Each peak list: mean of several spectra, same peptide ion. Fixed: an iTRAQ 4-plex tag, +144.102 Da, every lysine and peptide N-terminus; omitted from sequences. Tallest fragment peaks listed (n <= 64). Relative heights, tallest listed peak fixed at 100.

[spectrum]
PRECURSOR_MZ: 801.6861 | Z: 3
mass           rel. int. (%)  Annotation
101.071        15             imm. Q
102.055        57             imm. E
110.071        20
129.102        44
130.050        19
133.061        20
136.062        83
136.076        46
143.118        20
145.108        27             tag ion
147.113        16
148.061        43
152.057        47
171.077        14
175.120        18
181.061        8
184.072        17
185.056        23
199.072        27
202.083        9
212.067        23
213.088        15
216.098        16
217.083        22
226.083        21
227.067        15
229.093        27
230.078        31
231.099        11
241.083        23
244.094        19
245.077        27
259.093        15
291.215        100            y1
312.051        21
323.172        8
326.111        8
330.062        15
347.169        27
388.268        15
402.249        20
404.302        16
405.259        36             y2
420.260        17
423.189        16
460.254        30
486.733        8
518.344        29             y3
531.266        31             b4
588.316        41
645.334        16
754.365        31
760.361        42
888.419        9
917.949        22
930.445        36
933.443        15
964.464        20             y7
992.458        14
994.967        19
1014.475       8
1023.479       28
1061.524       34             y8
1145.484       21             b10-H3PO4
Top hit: GSQNT[Phospho]EGESEVPSDDEINK
Confidence: 75%
Also possible: GSQNTEGES[Phospho]EVPSDDEINK, 10%; GS[Phospho]QNTEGESEVPSDDEINK, 5%
Positional isomers that this scan does not fully resolve.
Protein match: High molecular weight rhoptry protein 2 (RhopH2, C0H571) | Residues: 130-148

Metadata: The sample was obtained from Plasmodium falciparum. The fragments were produced by HCD.